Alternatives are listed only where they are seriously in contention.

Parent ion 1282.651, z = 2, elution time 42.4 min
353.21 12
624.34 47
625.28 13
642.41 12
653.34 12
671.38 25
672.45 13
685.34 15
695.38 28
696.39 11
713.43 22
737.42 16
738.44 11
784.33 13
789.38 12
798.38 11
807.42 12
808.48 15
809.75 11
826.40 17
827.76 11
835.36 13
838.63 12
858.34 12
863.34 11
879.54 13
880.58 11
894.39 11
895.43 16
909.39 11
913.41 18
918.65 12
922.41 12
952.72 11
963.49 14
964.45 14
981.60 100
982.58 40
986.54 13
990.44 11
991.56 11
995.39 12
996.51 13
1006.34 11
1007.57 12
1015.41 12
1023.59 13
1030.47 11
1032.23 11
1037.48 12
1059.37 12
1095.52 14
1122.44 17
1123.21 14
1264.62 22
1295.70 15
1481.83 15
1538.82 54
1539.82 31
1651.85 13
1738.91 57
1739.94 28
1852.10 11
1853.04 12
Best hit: ELGVGDAAISIGGENSLPFLGSEGFK, probability 90%
Modified residues: none | Chemical formula: C114H178N28O39 | Peptide ends: one end was not made by the enzyme
Peak labels:
353.21 12 ?
624.34 47 y6
625.28 13 y6 iso1
642.41 12 b7
653.34 12 ?
671.38 25 ?
672.45 13 ?
685.34 15 a8
695.38 28 b8-H2O
696.39 11 b8-H2O iso1
713.43 22 b8
737.42 16 y7
738.44 11 ?
784.33 13 ?
789.38 12 ?
798.38 11 a9
807.42 12 ?
808.48 15 b9-H2O
809.75 11 ?
826.40 17 b9
827.76 11 ?
835.36 13 ?
838.63 12 ?
858.34 12 ?
863.34 11 ?
879.54 13 ?
880.58 11 ?
894.39 11 ?
895.43 16 b10-H2O
909.39 11 ?
913.41 18 b10
918.65 12 ?
922.41 12 ?
952.72 11 ?
963.49 14 y9-H2O
964.45 14 ?
981.60 100 y9
982.58 40 y9 iso1
986.54 13 ?
990.44 11 ?
991.56 11 ?
995.39 12 ?
996.51 13 ?
1006.34 11 ?
1007.57 12 ?
1015.41 12 ?
1023.59 13 ?
1030.47 11 ?
1032.23 11 ?
1037.48 12 ?
1059.37 12 ?
1095.52 14 ?
1122.44 17 ?
1123.21 14 ?
1264.62 22 ?
1295.70 15 y12
1481.83 15 y14
1538.82 54 y15
1539.82 31 y15 iso1
1651.85 13 y16
1738.91 57 y17
1739.94 28 y17 iso1
1852.10 11 y18
1853.04 12 y18 iso1

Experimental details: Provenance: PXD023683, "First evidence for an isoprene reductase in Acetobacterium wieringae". Sample conditions: organism: enrichment culture (Acetobacterium wieringae and Comamonas sp.); material: cells; medium: H2/bicarbonate minimal medium; treatment: isoprene; time: 10 days. Proteolysis was carried out with trypsin. For these measurements the instrument was Orbitrap Fusion Lumos and fragmentation was done by HCD. Fragment tolerance: 0.5 m/z.